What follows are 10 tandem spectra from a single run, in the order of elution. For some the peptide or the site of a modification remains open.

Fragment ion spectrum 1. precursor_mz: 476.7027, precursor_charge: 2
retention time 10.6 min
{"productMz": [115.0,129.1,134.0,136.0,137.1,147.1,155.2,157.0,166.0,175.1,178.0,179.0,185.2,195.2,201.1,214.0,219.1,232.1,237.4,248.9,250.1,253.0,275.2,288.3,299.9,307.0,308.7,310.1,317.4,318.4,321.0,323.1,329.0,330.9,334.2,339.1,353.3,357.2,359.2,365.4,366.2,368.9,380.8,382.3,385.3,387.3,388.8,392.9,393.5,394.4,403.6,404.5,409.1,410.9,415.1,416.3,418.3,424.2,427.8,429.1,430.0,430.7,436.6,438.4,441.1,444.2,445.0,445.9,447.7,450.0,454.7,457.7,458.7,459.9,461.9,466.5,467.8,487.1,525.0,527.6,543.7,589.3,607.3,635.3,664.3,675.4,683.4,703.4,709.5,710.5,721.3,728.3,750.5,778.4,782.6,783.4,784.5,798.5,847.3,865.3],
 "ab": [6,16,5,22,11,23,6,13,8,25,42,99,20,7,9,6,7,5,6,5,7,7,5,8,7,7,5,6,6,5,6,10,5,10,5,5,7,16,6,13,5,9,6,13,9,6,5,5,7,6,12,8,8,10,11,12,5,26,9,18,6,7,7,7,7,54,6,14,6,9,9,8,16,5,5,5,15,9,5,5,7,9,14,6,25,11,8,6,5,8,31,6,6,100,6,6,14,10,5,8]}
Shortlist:
  SSGGGYSGDR[Label:13C(6)15N(4)]: 99%
Protein's organism: Homo sapiens
What each peak is: 778.4 [y8+], 444.2 [y4+], 721.3 [y7+], 175.1 [b2+], 664.3 [y6+], 147.1 [a2+], 136.0 [immonium Y], 185.2 [y1+], 357.2 [y3+], 467.8 [prec-H2O++], 607.3 [y5+], 157.0 [b2-H2O+], 589.3 [y5-H2O+], 865.3 [y9+], 445.0 [y4+ M+1], 635.3 [b8-H2O+], 703.4 [y7-H2O+], 847.3 [y9-H2O+], 232.1 [b3+]

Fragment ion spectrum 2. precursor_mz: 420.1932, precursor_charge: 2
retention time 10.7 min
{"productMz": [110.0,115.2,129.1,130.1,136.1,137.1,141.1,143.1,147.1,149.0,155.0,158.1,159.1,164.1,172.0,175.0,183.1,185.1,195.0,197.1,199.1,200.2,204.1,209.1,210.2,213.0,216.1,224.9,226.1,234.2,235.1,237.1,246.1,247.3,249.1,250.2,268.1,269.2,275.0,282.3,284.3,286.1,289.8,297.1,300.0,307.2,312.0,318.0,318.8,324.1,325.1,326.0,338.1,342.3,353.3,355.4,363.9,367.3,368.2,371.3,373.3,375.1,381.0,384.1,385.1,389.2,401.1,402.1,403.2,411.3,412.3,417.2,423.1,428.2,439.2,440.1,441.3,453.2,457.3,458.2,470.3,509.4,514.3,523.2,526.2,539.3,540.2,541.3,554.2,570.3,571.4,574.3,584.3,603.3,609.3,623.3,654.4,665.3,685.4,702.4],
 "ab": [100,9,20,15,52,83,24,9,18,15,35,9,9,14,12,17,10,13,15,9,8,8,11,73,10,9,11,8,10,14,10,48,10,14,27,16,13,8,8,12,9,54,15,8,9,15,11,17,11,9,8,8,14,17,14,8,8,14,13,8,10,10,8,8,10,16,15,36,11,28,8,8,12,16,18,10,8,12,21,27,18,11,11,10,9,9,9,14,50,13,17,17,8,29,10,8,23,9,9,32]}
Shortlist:
  HVSDDMK[Label:13C(6)15N(2)]: 99%
Protein's organism: Homo sapiens
What each peak is: 137.1 [y1-H2O+], 209.1 [a2+], 286.1 [y2+], 554.2 [b5+], 237.1 [b2+], 155.0 [y1+], 702.4 [y6+], 603.3 [y5+], 411.3 [prec-H2O++], 439.2 [b4+], 401.1 [y3+], 268.1 [y2-H2O+], 324.1 [b3+], 384.1 [y3-NH3+]

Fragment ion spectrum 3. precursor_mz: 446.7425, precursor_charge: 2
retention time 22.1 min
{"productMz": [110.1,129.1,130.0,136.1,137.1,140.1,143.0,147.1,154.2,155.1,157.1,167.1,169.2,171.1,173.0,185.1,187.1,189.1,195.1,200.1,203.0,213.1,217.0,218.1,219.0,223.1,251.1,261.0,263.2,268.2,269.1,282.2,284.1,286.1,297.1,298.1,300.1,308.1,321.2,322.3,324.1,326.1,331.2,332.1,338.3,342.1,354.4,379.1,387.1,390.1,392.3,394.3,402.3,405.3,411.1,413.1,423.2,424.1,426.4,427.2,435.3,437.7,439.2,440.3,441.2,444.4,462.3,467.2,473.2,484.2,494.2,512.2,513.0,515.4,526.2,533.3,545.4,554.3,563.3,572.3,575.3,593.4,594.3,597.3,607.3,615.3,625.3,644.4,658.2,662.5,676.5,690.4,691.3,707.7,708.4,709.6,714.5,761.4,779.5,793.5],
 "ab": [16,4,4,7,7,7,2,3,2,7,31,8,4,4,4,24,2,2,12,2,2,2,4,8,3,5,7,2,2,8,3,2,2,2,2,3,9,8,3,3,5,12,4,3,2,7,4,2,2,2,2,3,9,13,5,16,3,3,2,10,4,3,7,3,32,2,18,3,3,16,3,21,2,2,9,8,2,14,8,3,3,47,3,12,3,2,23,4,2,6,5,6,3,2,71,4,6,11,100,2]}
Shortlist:
  IADMGHLK[Label:13C(6)15N(2)]: 99%
Protein's organism: Homo sapiens
What each peak is: 779.5 [y7+], 708.4 [y6+], 593.4 [y5+], 157.1 [a2+], 185.1 [b2+], 625.3 [b6+], 462.3 [y4+], 110.1 [immonium H], 413.1 [b4-H2O+], 405.3 [y3+], 597.3 [a6+], 761.4 [y7-H2O+], 300.1 [b3+], 167.1 [b2-H2O+], 268.2 [y2+], 155.1 [y1+], 690.4 [y6-H2O+], 709.6 [y6+ M+1], 607.3 [b6-H2O+], 594.3 [y5+ M+1], 282.2 [b3-H2O+]

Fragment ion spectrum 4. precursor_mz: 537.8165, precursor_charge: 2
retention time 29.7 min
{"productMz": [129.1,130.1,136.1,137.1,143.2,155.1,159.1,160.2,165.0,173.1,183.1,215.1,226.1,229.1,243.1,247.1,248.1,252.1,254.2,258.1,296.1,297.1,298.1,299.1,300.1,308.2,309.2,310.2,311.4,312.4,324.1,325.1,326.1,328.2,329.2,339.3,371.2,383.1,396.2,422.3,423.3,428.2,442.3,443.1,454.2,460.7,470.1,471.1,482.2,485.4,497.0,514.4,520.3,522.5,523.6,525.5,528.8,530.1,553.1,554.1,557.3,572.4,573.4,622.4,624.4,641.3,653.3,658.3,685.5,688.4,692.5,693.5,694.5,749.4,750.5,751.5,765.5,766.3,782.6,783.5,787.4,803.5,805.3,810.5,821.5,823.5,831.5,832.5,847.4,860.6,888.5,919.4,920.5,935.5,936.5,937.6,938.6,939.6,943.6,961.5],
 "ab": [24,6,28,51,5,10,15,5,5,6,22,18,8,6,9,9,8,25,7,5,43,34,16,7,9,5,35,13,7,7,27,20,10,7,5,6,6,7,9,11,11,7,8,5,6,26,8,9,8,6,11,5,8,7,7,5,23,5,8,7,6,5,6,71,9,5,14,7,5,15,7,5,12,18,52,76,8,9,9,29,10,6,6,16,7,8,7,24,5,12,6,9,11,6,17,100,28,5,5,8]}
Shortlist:
  K[Label:13C(6)15N(2)]QWLQEVK[Label:13C(6)15N(2)]: 50%
  anything else: 50%
What each peak is: 137.1 [y1-H2O+], 528.8 [prec-H2O++], 810.5 [y6+], 159.1 [immonium W], 920.5 [b7+], 423.3 [a3+], 155.1 [y1+], 624.4 [y5+], 247.1 [b2-H2O+], 254.2 [y2+], 383.1 [y3+], 692.5 [b5+], 821.5 [b6+], 803.5 [b6-H2O+]

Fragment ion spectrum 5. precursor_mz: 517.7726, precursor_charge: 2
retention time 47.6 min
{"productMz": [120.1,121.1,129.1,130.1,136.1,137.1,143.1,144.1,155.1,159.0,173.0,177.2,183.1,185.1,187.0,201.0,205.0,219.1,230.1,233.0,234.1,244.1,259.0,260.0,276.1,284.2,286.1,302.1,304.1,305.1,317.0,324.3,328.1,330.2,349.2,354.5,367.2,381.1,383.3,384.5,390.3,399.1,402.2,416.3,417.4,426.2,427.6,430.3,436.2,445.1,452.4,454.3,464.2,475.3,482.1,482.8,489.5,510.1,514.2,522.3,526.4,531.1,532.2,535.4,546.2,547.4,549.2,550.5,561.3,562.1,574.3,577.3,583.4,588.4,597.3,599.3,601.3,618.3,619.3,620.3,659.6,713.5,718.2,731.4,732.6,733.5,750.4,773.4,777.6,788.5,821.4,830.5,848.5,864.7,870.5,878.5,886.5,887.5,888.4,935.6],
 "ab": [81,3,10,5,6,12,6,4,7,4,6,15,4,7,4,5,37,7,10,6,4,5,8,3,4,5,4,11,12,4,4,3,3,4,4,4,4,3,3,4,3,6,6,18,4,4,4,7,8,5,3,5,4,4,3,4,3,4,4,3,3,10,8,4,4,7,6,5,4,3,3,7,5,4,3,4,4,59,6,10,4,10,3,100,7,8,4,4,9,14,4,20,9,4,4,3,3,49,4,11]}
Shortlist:
  FGVLSDNFK[Label:13C(6)15N(2)]: 99%
Protein's organism: Homo sapiens
What each peak is: 731.4 [y6+], 618.3 [y5+], 887.5 [y8+], 205.0 [b2+], 830.5 [y7+], 416.3 [y3+], 177.2 [a2+], 304.1 [b3+], 137.1 [y1-H2O+], 302.1 [y2+], 531.1 [y4+], 713.5 [y6-H2O+], 733.5 [b7+], 155.1 [y1+], 732.6 [y6+ M+1], 888.4 [y8+ M+1], 286.1 [b3-H2O+], 187.0 [b2-H2O+], 276.1 [a3+]

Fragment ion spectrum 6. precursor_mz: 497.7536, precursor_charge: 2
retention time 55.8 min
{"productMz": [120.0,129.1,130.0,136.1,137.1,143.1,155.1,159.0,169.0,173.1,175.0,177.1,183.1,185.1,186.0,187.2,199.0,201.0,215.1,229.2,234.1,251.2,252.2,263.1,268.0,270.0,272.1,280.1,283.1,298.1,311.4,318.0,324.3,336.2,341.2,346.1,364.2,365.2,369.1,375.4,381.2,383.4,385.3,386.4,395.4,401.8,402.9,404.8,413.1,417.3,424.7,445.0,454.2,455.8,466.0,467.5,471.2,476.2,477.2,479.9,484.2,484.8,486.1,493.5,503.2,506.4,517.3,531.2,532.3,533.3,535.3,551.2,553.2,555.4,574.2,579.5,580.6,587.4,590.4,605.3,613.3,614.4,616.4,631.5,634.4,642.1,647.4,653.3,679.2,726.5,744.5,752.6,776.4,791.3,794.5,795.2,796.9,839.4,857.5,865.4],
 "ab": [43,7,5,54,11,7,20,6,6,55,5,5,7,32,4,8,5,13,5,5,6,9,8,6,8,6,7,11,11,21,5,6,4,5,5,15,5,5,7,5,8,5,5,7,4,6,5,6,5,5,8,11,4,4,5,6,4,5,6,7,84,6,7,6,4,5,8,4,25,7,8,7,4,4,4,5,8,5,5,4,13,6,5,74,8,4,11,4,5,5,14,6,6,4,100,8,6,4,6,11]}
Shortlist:
  EAYFWLR[Label:13C(6)15N(4)]: 99%
Protein's organism: Homo sapiens
What each peak is: 794.5 [y5+], 484.2 [y3+], 631.5 [y4+], 173.1 [a2+], 136.1 [immonium Y], 120.0 [immonium F], 185.1 [y1+], 298.1 [y2+], 346.1 [b3-H2O+], 201.0 [b2+], 613.3 [y4-H2O+], 280.1 [y2-H2O+], 865.4 [y6+], 183.1 [b2-H2O+], 159.0 [immonium W], 614.4 [y4-H2O+ M+1], 336.2 [a3+], 364.2 [b3+]

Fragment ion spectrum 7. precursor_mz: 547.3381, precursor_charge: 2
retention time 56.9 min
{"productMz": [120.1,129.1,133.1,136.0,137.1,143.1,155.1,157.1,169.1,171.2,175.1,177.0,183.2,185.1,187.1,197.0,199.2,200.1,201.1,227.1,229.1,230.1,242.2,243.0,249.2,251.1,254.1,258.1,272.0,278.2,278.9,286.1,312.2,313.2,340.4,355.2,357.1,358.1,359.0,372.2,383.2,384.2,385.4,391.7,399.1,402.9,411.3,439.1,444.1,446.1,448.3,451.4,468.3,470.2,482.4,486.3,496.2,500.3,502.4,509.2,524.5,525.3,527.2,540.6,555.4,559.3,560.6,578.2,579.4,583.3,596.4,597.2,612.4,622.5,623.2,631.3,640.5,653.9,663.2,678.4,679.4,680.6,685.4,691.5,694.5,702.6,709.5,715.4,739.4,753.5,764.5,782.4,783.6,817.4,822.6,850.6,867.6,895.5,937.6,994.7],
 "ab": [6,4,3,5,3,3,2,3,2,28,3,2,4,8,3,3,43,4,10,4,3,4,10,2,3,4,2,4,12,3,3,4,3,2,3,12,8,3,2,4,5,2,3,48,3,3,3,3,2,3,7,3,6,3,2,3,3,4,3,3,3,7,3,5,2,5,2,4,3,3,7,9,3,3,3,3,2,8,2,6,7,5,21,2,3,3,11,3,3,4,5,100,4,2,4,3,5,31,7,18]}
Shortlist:
  VGDIIQIISK[Label:13C(6)15N(2)]: 90%
Protein's organism: Homo sapiens
What each peak is: 994.7 [y9+], 272.0 [b3+], 355.2 [y3+], 709.5 [y6+], 242.2 [y2+], 937.6 [y8+], 596.4 [y5+], 468.3 [y4+], 822.6 [y7+], 129.1 [a2+], 157.1 [b2+], 739.4 [b7+], 691.5 [y6-H2O+], 254.1 [b3-H2O+], 155.1 [y1+]

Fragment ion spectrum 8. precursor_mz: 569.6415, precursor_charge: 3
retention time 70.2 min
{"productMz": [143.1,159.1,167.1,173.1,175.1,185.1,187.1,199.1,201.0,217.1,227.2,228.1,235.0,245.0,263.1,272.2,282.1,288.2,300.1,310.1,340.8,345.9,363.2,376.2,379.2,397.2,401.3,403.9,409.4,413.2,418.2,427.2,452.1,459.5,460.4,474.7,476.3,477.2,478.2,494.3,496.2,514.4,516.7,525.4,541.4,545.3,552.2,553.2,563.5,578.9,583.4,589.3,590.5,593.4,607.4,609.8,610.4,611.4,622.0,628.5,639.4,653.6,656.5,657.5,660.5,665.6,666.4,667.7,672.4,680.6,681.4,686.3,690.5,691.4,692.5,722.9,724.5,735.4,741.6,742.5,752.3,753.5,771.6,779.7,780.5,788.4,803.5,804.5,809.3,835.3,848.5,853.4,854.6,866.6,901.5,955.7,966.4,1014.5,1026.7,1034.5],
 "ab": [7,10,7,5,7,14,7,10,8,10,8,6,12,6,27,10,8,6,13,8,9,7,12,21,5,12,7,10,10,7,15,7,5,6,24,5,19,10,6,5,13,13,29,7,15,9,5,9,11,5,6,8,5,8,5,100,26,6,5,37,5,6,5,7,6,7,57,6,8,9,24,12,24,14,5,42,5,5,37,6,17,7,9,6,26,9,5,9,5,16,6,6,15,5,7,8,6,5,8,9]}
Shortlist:
  FDLLWLIQDR[Label:13C(6)15N(4)]PDR[Label:13C(6)15N(4)]: 99%
Protein's organism: Homo sapiens
What each peak is: 609.8 [y9++], 666.4 [y10++], 722.9 [y11++], 516.7 [y8++], 263.1 [b2+], 780.5 [y12++], 460.4 [y7++], 376.2 [b3+], 185.1 [y1+], 300.1 [y2+], 397.2 [y3+], 235.0 [a2+], 563.5 [y4+], 199.1 [y3++], 159.1 [immonium W], 403.9 [y6++], 545.3 [y4-H2O+], 788.4 [b6+], 282.1 [y2-H2O+ or y4++], 167.1 [y1-H2O+], 379.2 [y3-H2O+]

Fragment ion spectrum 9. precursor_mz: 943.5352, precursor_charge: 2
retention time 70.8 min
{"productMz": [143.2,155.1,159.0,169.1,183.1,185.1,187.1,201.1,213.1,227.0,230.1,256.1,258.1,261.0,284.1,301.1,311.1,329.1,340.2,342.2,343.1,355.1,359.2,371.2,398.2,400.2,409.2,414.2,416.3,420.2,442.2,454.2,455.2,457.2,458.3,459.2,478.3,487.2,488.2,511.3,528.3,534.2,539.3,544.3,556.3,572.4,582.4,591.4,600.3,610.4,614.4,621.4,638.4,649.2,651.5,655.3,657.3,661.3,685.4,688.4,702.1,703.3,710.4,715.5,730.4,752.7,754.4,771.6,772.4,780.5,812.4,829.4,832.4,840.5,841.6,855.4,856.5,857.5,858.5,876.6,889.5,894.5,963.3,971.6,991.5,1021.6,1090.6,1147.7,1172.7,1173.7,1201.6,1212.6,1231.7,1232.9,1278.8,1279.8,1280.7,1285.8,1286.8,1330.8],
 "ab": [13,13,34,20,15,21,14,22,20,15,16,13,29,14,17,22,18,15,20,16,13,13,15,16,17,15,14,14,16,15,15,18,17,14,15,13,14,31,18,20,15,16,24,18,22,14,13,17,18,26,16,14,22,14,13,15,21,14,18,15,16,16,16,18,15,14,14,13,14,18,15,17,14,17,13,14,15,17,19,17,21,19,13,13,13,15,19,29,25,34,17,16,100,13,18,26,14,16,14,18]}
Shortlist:
  VGVWNVPYISNIYLIK[Label:13C(6)15N(2)]: 99%
Protein's organism: Homo sapiens
What each peak is: 1231.7 [y10+], 159.0 [immonium W], 539.3 [b5-NH3+], 638.4 [b6-NH3+], 556.3 [b5+], 858.5 [y7+], 544.3 [y4+], 1330.8 [y11+], 840.5 [y7-H2O+], 1212.6 [b11-NH3+], 528.3 [a5+], 442.2 [b4+], 655.3 [b6+], 414.2 [a4+], 754.4 [y6-NH3+], 971.6 [y8+], 771.6 [y6+], 155.1 [y1+], 256.1 [b3+], 1232.9 [y10+ M+1]

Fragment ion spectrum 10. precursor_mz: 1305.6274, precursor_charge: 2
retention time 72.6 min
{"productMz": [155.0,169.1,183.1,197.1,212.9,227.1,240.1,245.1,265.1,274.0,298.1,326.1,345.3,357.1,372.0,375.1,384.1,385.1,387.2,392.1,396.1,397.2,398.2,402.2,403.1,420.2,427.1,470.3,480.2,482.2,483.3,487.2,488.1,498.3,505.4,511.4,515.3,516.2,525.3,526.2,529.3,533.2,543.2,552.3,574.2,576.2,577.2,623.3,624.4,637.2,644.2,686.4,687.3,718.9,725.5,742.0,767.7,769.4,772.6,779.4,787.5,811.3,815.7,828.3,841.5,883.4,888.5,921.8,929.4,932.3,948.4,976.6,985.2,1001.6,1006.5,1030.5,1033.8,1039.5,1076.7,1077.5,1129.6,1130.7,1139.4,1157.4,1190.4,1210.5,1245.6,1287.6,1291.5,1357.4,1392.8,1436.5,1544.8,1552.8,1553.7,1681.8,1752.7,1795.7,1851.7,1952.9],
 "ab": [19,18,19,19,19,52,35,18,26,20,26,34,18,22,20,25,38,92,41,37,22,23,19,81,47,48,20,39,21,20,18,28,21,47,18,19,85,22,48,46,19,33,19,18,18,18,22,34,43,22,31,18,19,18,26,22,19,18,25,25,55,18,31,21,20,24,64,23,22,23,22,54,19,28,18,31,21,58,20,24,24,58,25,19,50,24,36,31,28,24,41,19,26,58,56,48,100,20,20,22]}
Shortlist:
  GNFTLPEVAEC[Carbamidomethyl]FDEITYVELQK[Label:13C(6)15N(2)]: 99%
Protein's organism: Homo sapiens
What each peak is: 1752.7 [y14+], 515.3 [b5-H2O+], 402.2 [b4-H2O+], 888.5 [y7+], 1039.5 [y17++], 1130.7 [y9+], 1552.8 [y12+], 1553.7 [y12+ M+1], 787.5 [y6+], 1681.8 [y13+], 420.2 [b4+], 525.3 [y4+], 624.4 [y5+], 1392.8 [y11+], 1245.6 [y10+], 533.2 [b5+], 1030.5 [a10+ or y17-H2O++], 1001.6 [y8+], 516.2 [b5-H2O+ M+1], 929.4 [b9+], 396.1 [y3+], 841.5 [y13++ or b8-NH3+], 155.0 [b2-NH3+ or y1+], 505.4 [a5+], 769.4 [y6-H2O+]

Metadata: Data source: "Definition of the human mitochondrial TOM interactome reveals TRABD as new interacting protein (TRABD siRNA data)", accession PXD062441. The origin of the sample is Homo sapiens. The study maps the human mitochondrial TOM complex interactome and identifies TRABD as a new interactor. In this dataset, HEK293 cells were treated with TRABD siRNA or non-targeting siRNA, SILAC labelled, and lysates were mixed to measure the effect of TRABD knockdown on the cellular proteome, in four biological replicates with a label switch. Experimental condition: strain: HEK293 Flp-In T-REx; material: whole cell lysate; medium: SILAC DMEM high glucose with 10% dialyzed FBS; time: 72 h after siRNA transfection; silac mix: TRABD siRNA versus non-targeting siRNA. The proteins had been digested by trypsin. Recorded with HCD fragmentation (instrument: Orbitrap Ascend). MS2 resolution: low (0.5 m/z tolerance).